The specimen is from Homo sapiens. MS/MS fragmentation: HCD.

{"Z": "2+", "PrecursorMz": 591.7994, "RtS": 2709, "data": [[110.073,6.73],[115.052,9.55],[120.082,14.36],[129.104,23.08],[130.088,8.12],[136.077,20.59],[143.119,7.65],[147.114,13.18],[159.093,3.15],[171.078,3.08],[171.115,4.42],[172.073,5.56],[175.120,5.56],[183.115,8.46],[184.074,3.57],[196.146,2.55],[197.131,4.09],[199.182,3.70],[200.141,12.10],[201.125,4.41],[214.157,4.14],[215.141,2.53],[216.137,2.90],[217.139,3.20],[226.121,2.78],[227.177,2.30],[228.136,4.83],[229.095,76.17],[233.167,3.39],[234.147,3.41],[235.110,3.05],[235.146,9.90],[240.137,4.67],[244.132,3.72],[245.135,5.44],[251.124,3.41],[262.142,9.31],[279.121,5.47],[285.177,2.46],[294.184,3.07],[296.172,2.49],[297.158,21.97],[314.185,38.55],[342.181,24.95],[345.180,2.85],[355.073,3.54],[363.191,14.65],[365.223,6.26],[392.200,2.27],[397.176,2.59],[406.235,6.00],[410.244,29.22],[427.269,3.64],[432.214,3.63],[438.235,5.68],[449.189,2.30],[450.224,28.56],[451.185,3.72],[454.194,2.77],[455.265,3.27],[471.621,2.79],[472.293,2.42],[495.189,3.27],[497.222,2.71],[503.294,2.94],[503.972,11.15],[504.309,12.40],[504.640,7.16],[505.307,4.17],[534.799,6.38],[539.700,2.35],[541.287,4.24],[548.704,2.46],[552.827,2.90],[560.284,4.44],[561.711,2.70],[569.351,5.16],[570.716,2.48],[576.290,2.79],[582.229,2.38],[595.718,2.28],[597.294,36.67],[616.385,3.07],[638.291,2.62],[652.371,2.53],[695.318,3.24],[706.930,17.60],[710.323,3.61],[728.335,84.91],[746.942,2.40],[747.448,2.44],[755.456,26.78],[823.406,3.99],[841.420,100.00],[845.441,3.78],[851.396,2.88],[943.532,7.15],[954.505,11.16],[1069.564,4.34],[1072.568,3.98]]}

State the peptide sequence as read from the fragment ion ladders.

The precursor ion at m/z 591.7994 carries charge 2+, so its neutral mass is 1181.584 Da.

y ladder (C-terminus first), start = water + proton (19.018):
y1 147.114: +128.096 = K
y2 262.142: +115.028 = D
y3 363.191: +101.049 = T
y4 450.224: +87.033 = S
y5 597.294: +147.070 = F
y6 728.335: +131.041 = M
y7 841.420: +113.085 = L/I
y8 954.505: +113.085 = L/I
Intact peptide (MH+) less the final y ion: 228.09 = a gap consistent with M + P, or N + N

b ladder (N-terminus first), start = proton (1.007):
b? 115.052: +114.045 = possibly N, or G + G
b? 229.095: +114.043 = N
b? 342.181: +113.086 = L/I
b? 455.265: +113.084 = L/I

So far the sequence reads {114.045}NLLMFSTDK, with masses in place of the unread parts. L = Leu or Ile.

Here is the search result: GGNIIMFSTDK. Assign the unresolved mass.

Gap 114.045 -> GG (114.043)
The peptide's calculated mass is 1181.575 Da.

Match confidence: confident
Ions assigned: b2 (115.052); Imm-F (120.082); y1-H2O (129.104); y1-NH3 (130.088); y1 (147.114); GN internal (172.073); II-CO internal (199.182); NI-CO internal (200.141); IM-CO internal (217.139); II internal (227.177); NI internal (228.136); b3 (229.095); FS internal (235.110); y2-H2O (244.132); IM internal (245.135); MF-CO internal (251.124); y2 (262.142); MF internal (279.121); a4 (314.185); b4 (342.181); y3-H2O (345.180); y3 (363.191); a5 (427.269); y4-H2O (432.214); b5-NH3 (438.235); y4 (450.224); FSTD internal (451.185); b5 (455.265); y5 (597.294); y6-H2O (710.323); y6 (728.335); y7-H2O (823.406); y7 (841.420); y8 (954.505)